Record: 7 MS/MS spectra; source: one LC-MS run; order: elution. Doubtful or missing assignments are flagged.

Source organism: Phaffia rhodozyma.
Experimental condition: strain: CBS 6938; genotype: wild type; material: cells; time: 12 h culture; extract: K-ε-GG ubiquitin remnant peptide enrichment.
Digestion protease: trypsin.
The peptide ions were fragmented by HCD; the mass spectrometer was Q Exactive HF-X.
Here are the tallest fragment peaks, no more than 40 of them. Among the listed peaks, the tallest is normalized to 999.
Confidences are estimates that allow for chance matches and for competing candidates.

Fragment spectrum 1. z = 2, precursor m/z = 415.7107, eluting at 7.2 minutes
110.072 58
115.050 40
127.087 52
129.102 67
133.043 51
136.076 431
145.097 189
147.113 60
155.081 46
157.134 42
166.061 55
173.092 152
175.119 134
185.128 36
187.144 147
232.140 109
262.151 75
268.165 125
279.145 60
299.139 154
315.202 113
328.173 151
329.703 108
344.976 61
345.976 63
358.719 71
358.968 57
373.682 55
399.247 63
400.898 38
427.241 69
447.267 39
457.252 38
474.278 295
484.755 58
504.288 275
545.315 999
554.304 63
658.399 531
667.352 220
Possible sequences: unassigned

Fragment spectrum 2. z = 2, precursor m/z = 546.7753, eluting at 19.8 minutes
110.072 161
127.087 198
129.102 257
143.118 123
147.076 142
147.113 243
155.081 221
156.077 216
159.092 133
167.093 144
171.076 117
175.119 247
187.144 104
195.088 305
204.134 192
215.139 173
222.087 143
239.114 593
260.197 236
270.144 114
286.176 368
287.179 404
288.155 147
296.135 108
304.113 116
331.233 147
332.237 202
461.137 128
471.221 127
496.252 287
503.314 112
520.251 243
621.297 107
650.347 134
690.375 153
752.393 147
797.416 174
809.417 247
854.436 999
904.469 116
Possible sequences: {"THGFTTSSVR": "probable"}
Calculated mass: 1091.5360 Da | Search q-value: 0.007 | Residues the ladder does not order: T5-V9
Interpreted peaks: imm H (110.072), y1+ (175.119), b2+ (239.114), b3+ (296.135), y9++ (496.252), y6+ (650.347), y7+ (797.416), y8+ (854.436)

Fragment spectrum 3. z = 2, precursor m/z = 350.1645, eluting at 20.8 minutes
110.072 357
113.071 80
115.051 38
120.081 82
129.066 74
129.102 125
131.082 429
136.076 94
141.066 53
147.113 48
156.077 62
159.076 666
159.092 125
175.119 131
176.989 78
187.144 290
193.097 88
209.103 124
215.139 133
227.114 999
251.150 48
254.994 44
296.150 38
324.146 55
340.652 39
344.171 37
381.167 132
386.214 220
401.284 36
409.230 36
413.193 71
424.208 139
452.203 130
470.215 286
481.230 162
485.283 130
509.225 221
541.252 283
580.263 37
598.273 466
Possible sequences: {"TGAGWHA": "probable"}
Calculated mass: 698.3136 Da | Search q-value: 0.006 | Residues the ladder does not order: H6-A7
Interpreted peaks: imm H (110.072), int GA (129.066), a2+ (131.082), b2-H2O+ (141.066), b2+ (159.076), imm W (159.092), y2-H2O+ (209.103), y2+ (227.114), int WH-CO (296.150), int WH (324.146), int GWH (381.167), y3+ (413.193), y4-H2O+ (452.203), y4+ (470.215), y5+ (541.252), y6+ (598.273)

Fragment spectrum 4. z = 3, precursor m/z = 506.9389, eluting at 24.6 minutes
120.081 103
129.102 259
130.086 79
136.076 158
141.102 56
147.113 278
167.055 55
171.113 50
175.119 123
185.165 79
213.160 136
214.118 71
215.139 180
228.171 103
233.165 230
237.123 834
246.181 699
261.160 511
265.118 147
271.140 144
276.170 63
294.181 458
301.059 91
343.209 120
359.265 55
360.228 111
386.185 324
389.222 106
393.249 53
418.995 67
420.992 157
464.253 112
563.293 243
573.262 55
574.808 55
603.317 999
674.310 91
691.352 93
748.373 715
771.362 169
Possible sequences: {"AK[GG]GLEESRPVYR": "likely"}
Interpreted peaks: imm Y (136.076), y1+ (175.119), a3+ (343.209), y6++ (389.222), y9++ (574.808), y10++ (603.317)

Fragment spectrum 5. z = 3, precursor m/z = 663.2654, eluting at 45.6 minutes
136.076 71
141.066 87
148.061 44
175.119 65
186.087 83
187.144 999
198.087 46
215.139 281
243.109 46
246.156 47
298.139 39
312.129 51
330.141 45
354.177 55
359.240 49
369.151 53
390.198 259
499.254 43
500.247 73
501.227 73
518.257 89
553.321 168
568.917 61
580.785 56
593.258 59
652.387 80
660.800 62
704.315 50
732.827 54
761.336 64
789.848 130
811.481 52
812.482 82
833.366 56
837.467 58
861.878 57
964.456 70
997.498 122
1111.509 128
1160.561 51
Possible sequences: no peptide assigned

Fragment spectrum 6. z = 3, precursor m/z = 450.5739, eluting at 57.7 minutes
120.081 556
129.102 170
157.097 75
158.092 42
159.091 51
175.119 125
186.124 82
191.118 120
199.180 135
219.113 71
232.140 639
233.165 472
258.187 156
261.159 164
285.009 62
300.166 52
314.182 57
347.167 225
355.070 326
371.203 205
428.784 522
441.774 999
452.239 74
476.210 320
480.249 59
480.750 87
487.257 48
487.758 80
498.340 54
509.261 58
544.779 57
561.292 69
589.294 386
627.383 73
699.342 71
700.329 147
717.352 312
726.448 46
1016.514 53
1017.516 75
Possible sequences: unassigned

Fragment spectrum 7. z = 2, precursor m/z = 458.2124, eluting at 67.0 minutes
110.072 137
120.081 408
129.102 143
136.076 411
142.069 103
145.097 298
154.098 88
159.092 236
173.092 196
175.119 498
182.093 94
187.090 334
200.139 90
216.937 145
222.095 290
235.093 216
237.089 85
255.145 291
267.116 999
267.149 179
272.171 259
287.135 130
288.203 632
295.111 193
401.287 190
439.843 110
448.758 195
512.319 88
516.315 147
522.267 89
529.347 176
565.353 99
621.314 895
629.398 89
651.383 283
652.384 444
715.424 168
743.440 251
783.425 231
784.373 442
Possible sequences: no confident match